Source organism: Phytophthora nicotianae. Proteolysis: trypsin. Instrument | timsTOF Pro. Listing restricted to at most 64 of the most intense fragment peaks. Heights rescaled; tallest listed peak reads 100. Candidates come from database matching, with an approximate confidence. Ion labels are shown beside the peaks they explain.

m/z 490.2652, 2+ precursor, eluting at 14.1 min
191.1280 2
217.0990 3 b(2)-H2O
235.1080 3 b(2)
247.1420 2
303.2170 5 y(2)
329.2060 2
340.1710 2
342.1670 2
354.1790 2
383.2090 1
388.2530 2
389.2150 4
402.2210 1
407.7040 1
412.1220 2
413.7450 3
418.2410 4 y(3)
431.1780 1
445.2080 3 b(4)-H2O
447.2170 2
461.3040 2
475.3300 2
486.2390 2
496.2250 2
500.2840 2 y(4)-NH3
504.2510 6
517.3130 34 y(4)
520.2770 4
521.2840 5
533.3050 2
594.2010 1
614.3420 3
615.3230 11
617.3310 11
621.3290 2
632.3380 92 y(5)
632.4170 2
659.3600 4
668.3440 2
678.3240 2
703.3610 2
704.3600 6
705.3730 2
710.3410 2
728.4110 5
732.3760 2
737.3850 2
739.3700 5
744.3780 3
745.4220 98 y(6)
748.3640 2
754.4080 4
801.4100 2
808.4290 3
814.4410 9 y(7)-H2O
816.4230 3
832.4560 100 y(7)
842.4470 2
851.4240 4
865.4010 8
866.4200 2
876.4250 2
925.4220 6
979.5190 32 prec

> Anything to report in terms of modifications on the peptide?
Modifications to report: none.

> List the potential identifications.
1) FSIDVDRK (high)

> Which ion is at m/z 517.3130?
m/z 517.3130, ion y(4), the last 4 residues (VDRK), charge 1+.